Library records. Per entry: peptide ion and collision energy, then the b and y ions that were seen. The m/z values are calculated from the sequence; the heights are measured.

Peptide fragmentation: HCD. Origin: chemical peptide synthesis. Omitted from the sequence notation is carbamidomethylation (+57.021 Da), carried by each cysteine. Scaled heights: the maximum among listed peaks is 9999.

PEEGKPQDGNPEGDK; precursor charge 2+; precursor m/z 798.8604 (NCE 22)
227.10 (456) "b(2)"
319.16 (1256) "y(3)"
356.15 (1176) "b(3)"
413.17 (763) "b(4)"
541.26 (6450) "b(5)"
545.26 (1819) "y(5)"
685.81 (4336) "y(13)^2+"
716.32 (5161) "y(7)"
725.81 (4111) "b(14)^2+"
750.33 (788) "y(14)^2+"
881.40 (4836) "b(8)"
1052.46 (1329) "b(10)"
1056.46 (9999) "y(10)"
1241.58 (881) "y(12)"
1278.56 (1250) "b(12)"

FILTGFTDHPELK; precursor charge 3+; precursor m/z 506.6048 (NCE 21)
147.11 (113) "y(1)"
260.20 (326) "y(2)"
261.16 (2544) "b(2)"
374.24 (222) "b(3)"
475.29 (115) "b(4)"
486.29 (233) "y(4)"
493.75 (111) "y(8)^2+"
522.26 (989) "y(9)^2+"
572.79 (2507) "y(10)^2+"
623.35 (134) "y(5)"
629.33 (9999) "y(11)^2+"
685.87 (698) "y(12)^2+"
839.43 (177) "y(7)"
1043.52 (163) "y(9)"

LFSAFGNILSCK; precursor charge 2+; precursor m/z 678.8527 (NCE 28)
147.11 (937) "y(1)"
261.16 (6440) "b(2)"
307.14 (1072) "y(2)"
348.19 (2394) "b(3)"
394.18 (3213) "y(3)"
419.23 (716) "b(4)"
469.74 (672) "y(8)^2+"
505.26 (420) "y(9)^2+"
507.26 (1793) "y(4)"
548.78 (460) "y(10)^2+"
566.30 (300) "b(5)"
620.34 (796) "y(5)"
622.31 (760) "y(11)^2+"
734.39 (807) "y(6)"
791.41 (5180) "y(7)"
850.45 (471) "b(8)"
938.48 (4995) "y(8)"
1009.51 (2322) "y(9)"
1096.55 (9999) "y(10)"
1243.61 (1383) "y(11)"

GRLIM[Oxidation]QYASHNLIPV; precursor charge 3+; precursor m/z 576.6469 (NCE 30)
118.09 (205) "y(1)"
215.14 (9999) "y(2)"
294.17 (62) "b(5)^2+"
328.22 (53) "y(3)"
439.73 (119) "b(7)^2+"
440.30 (103) "b(4)"
475.25 (70) "b(8)^2+"
587.30 (878) "b(10)^2+"
644.32 (7245) "b(11)^2+"
644.82 (4812) "y(11)^2+"
700.86 (7309) "b(12)^2+"
701.36 (5253) "y(12)^2+"
715.39 (163) "b(6)"
757.40 (1681) "b(13)^2+"
757.91 (1438) "y(13)^2+"
878.46 (75) "b(7)"
949.49 (241) "b(8)"
1036.52 (332) "b(9)"
1173.58 (138) "b(10)"

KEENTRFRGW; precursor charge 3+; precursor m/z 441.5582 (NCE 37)
205.10 (1028) "y(1)"
251.12 (26) "b(4)^2+"
258.14 (93) "b(2)"
262.12 (1321) "y(2)"
283.15 (26) "y(4)^2+"
361.20 (309) "y(5)^2+"
379.69 (34) "b(6)^2+"
387.19 (100) "b(3)"
411.72 (570) "y(6)^2+"
418.22 (818) "y(3)"
453.23 (202) "b(7)^2+"
468.74 (1867) "y(7)^2+"
533.26 (3493) "y(8)^2+"
565.29 (1866) "y(4)"
597.79 (9999) "y(9)^2+"
758.38 (27) "b(6)"

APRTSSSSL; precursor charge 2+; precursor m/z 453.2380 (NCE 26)
132.10 (8578) "y(1)"
169.10 (1605) "b(2)"
219.13 (5082) "y(2)"
600.31 (3271) "b(6)"
687.34 (9999) "b(7)"
774.37 (9613) "b(8)"

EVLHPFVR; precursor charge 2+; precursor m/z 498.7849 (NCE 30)
175.12 (586) "y(1)"
229.12 (1289) "b(2)"
259.66 (123) "y(4)^2+"
274.19 (134) "y(2)"
328.19 (2220) "y(5)^2+"
342.20 (135) "b(3)"
384.73 (778) "y(6)^2+"
421.26 (255) "y(3)"
434.26 (443) "y(7)^2+"
479.26 (712) "b(4)"
518.31 (9999) "y(4)"
655.37 (2536) "y(5)"
768.45 (1728) "y(6)"
822.45 (45) "b(7)"
867.52 (38) "y(7)"